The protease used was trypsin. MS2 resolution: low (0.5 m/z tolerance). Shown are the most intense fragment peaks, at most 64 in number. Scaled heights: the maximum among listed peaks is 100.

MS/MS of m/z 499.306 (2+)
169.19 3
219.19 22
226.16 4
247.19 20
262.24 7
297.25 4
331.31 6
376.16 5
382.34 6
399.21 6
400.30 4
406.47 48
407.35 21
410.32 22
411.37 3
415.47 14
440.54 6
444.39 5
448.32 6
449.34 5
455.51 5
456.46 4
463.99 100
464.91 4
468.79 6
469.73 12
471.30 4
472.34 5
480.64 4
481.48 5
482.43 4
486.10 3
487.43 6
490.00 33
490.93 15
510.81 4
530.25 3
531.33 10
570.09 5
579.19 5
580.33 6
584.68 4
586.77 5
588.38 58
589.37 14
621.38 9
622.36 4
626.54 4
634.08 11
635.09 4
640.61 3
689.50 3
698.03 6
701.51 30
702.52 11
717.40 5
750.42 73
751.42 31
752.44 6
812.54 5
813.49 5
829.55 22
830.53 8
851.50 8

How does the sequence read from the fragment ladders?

Precursor m/z 499.306, charge 2+, neutral mass 996.597 Da.

For the y series, read from the C-terminus and start from water plus a proton (19.018):
y 331.31: +312.29 = tentatively R + R
y 444.39: +113.08 = L/I
y 531.33: +86.94 = S
y 588.38: +57.05 = G
y 701.51: +113.13 = L/I
y 829.55: +128.04 = K/Q
Beyond the last y ion, up to the whole peptide (MH+): 168.05 = a gap that may be A + P (this step gives no order)

b series | from N-terminus | start H+ (1.007):
b2 169.19: +168.18 = a gap that may be A + P (this step gives no order)
b3 297.25: +128.06 = K/Q
b4 410.32: +113.07 = L/I
b 851.50: +441.18 = a gap, left open
Spacing between the final b ion and MH+ minus water: 128.09 = K/Q

b 851.50 plus y 331.31 differs from the neutral mass plus two protons by 184.20 = a gap that may be A + L/I, or P + S (this step gives no order)

What the steps support is {168.18}(K/Q)LGSL{184.20}(K/Q); they leave the rest open. L stands for leucine or isoleucine, which have the same mass.

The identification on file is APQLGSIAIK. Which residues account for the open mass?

168.18: AP, 168.090 by calculation
184.20: AI, 184.121 by calculation
Its calculated mass is 996.597 Da, and the precursor gives 996.597.

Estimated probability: 99%
Peak labels: 463.99 [y9²⁺] | 588.38 [y6] | 406.47 [y8-H2O²⁺] | 490.00 [precursor-H2O²⁺] | 701.51 [y7] | 410.32 [b4] | 829.55 [y8] | 589.37 [y6 13C] | 415.47 [y8²⁺] | 702.52 [y7 13C] | 531.33 [y5] | 830.53 [y8 13C] | 851.50 [b9] | 331.31 [y3] | 382.34 [a4] | 812.54 [y8-NH3] | 444.39 [y4] | 297.25 [b3] | 169.19 [b2] | 411.37 [b4 13C]